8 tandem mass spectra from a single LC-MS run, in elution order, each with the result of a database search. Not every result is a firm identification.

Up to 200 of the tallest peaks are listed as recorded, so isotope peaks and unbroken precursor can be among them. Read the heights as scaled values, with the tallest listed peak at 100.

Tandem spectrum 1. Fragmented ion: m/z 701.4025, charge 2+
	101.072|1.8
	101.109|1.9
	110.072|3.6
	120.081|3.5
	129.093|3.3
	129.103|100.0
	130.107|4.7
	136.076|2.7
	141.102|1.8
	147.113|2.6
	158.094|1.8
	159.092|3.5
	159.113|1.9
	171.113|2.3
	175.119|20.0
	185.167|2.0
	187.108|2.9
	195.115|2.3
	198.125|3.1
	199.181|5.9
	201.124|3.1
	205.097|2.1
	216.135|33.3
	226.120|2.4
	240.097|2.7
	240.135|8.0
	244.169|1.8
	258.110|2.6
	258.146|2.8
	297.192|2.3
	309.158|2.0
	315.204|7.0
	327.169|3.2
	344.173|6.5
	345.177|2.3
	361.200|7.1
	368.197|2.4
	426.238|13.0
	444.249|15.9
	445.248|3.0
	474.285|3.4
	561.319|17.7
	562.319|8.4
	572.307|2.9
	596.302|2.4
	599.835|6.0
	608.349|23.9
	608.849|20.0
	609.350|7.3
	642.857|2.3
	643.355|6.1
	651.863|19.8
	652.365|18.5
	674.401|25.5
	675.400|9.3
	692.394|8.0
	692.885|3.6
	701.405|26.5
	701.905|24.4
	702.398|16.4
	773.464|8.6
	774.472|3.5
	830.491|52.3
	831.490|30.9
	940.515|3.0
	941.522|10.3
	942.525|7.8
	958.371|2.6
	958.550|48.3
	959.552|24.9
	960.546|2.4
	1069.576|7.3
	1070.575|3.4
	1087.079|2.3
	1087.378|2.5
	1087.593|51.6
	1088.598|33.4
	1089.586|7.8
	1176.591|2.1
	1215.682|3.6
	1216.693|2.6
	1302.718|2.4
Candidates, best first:
#1 VSKEQGVISLWR: 0.99
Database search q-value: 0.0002
Neutral mass: 1400.790 Da
Peak annotations: [(830.491, "y7"), (1087.593, "y9"), (958.550, "y8"), (1088.598, "y9 isotope"), (216.135, "int SK"), (831.490, "y7 isotope"), (674.401, "y5"), (959.552, "y8 isotope"), (608.349, "y10^2"), (608.849, "y10^2 isotope"), (175.119, "y1"), (651.863, "y11^2"), (652.365, "y11^2 isotope"), (561.319, "y4"), (444.249, "b4"), (426.238, "b4-H2O"), (941.522, "y8-NH3"), (675.400, "y5 isotope"), (773.464, "y6"), (562.319, "y4 isotope"), (240.135, "int KE-H2O"), (692.394, "precursor-H2O^2"), (942.525, "y8-NH3 isotope"), (1069.576, "y9-H2O"), (609.350, "y10^2 2nd isotope"), (361.200, "y2"), (315.204, "b3"), (344.173, "y2-NH3"), (643.355, "y11-NH3^2"), (599.835, "y10-NH3^2"), (1215.682, "y10"), (692.885, "precursor-NH3^2"), (774.472, "y6 isotope"), (159.092, "W immonium"), (1070.575, "y9-H2O isotope"), (474.285, "y3"), (327.169, "int SKE-H2O"), (198.125, "int SK-H2O"), (201.124, "int IS"), (445.248, "b4 isotope"), (187.108, "b2"), (572.307, "b5"), (258.146, "int KE"), (240.097, "int EQ-H2O"), (258.110, "int EQ"), (1216.693, "y10 isotope"), (1302.718, "y11"), (345.177, "int SKE"), (297.192, "b3-H2O"), (642.857, "y11-H2O^2"), (159.113, "a2"), (101.109, "K immonium"), (101.072, "Q immonium"), (158.094, "y1-NH3")]

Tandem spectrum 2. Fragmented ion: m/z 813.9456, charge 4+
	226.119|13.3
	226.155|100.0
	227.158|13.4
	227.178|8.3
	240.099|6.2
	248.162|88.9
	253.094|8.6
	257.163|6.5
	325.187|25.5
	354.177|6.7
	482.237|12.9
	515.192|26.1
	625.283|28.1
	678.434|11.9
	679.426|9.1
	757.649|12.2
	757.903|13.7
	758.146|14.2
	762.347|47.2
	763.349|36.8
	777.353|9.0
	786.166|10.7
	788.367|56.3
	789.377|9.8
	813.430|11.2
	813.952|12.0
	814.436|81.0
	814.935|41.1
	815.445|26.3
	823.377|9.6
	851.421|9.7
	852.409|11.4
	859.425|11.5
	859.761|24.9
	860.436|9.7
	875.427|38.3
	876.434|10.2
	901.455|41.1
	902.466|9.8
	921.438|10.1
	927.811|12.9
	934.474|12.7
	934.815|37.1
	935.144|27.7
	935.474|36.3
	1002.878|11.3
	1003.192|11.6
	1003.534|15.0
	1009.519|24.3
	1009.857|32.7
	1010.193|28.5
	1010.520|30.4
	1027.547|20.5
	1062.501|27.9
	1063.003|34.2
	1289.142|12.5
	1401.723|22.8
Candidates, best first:
#1 ILPKPKPVQKPVSHDGIDEEAVLHDFDTK: 0.90
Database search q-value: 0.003
Neutral mass: 3251.753 Da
Peak annotations: [(248.162, "y2"), (762.347, "y6"), (875.427, "y7"), (934.815, "y25^3 isotope"), (763.349, "y6 isotope"), (935.474, "y25^3 3rd isotope"), (1063.003, "y19^2 isotope"), (1009.857, "y27^3 isotope"), (1010.520, "y27^3 3rd isotope"), (1010.193, "y27^3 2nd isotope"), (625.283, "y5"), (1062.501, "y19^2"), (935.144, "y25^3 2nd isotope"), (515.192, "int HDFD"), (325.187, "int PVQ"), (859.761, "y23^3 isotope"), (1009.519, "y27^3"), (934.474, "y25^3"), (678.434, "int PKPVQK"), (859.425, "y23^3"), (876.434, "y7 isotope"), (227.178, "b2")]

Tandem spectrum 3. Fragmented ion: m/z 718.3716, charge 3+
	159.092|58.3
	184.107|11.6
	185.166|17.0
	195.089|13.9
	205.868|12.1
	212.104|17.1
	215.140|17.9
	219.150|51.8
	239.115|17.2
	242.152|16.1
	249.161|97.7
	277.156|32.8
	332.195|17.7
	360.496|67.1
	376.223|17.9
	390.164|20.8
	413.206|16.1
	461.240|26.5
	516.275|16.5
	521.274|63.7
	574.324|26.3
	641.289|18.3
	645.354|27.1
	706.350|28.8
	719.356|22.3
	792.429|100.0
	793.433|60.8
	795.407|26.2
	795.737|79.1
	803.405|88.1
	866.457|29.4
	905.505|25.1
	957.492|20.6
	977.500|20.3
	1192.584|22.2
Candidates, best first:
#1 LQGSYDTLNQQIFALENAK: 0.90
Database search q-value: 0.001
Neutral mass: 2152.093 Da
Peak annotations: [(792.429, "y7"), (793.433, "y7 isotope"), (645.354, "y6"), (461.240, "y4"), (574.324, "y5"), (905.505, "y8"), (332.195, "y3"), (242.152, "b2")]

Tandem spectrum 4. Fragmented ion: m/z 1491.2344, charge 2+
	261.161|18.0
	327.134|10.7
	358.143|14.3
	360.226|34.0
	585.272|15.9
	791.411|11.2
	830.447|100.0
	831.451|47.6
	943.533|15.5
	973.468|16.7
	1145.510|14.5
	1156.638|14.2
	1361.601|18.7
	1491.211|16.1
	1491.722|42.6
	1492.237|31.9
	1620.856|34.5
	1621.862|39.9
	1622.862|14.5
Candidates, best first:
#1 LFYYEKEGDSEPYGFVNLPEMINVK: 0.90
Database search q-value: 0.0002
Neutral mass: 2980.454 Da
Peak annotations: [(830.447, "y7"), (831.451, "y7 isotope"), (1621.862, "y14 isotope"), (1620.856, "y14"), (360.226, "y3"), (1361.601, "b11"), (261.161, "b2"), (973.468, "b7"), (585.272, "int PEMIN"), (943.533, "y8"), (1145.510, "b9"), (1622.862, "y14 2nd isotope"), (358.143, "int PEM"), (1156.638, "y10"), (327.134, "int YY")]

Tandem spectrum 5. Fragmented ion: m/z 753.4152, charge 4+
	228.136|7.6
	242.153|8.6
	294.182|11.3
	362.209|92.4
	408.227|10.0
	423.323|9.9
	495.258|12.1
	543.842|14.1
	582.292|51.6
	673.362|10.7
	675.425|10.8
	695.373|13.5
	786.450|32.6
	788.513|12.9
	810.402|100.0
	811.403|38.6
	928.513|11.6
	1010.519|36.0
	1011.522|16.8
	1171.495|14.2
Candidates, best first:
#1 KKGITFIVQALEENSTLQSIDLSSNFK: 0.90
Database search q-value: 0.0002
Neutral mass: 3009.632 Da
Peak annotations: [(810.402, "y7"), (362.209, "int ITF"), (582.292, "y5"), (811.403, "y7 isotope"), (1010.519, "y9"), (786.450, "b14^2"), (1011.522, "y9 isotope"), (543.842, "b10^2"), (695.373, "y6"), (788.513, "b7"), (495.258, "y4"), (928.513, "b17-NH3^2"), (294.182, "y2"), (675.425, "b6"), (408.227, "y3"), (242.153, "int LQ"), (228.136, "int VQ")]

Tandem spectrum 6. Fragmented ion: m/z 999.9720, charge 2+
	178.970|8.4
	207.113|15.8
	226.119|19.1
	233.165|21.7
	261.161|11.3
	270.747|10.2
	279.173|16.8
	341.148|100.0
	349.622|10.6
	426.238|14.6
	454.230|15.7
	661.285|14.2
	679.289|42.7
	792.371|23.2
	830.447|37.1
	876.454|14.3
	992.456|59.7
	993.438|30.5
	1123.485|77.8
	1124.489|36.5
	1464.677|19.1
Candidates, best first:
#1 HYNTYIAEMPQDIGSFL: 0.90
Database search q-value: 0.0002
Neutral mass: 1997.929 Da
Peak annotations: [(341.148, "int PQD"), (992.456, "b8"), (679.289, "b5"), (792.371, "b6"), (226.119, "int PQ"), (279.173, "y2"), (454.230, "int PQDI"), (876.454, "y8"), (661.285, "b5-H2O"), (261.161, "y2-H2O")]

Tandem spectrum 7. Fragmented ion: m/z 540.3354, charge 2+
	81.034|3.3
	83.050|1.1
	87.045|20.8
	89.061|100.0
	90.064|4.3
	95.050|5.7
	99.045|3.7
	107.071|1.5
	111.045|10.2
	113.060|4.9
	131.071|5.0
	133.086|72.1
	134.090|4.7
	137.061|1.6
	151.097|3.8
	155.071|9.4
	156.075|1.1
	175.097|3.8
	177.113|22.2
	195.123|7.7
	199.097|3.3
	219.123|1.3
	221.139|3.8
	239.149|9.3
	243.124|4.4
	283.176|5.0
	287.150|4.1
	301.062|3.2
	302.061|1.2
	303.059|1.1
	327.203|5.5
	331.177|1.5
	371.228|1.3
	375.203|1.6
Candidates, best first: not identified
Neutral mass: 1078.656 Da

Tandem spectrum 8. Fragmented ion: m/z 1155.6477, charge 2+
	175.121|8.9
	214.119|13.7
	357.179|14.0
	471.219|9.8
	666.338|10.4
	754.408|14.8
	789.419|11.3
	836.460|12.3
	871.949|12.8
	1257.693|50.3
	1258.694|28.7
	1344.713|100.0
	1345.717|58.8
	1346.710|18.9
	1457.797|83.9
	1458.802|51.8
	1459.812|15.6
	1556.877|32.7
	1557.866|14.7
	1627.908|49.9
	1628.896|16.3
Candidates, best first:
#1 VNLQDIAVISGAQVISEELGVR: 0.90
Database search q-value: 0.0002
Neutral mass: 2309.281 Da
Peak annotations: [(1344.713, "y13"), (1457.797, "y14"), (1345.717, "y13 isotope"), (1458.802, "y14 isotope"), (1257.693, "y12"), (1627.908, "y16"), (1556.877, "y15"), (1258.694, "y12 isotope"), (1346.710, "y13 2nd isotope"), (1459.812, "y14 2nd isotope"), (754.408, "b7"), (357.179, "int LQD"), (214.119, "b2"), (836.460, "b8-NH3"), (789.419, "y7"), (666.338, "b6-NH3"), (471.219, "int NLQD"), (175.121, "y1")]

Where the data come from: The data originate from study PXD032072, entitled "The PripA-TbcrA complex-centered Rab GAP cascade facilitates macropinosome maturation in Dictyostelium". The sample under study is from Dictyostelium discoideum. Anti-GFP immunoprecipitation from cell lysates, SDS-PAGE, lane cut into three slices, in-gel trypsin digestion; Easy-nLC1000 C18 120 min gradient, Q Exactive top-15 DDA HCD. The digestion used trypsin. The instrument was Q Exactive, and the fragmentation method was HCD.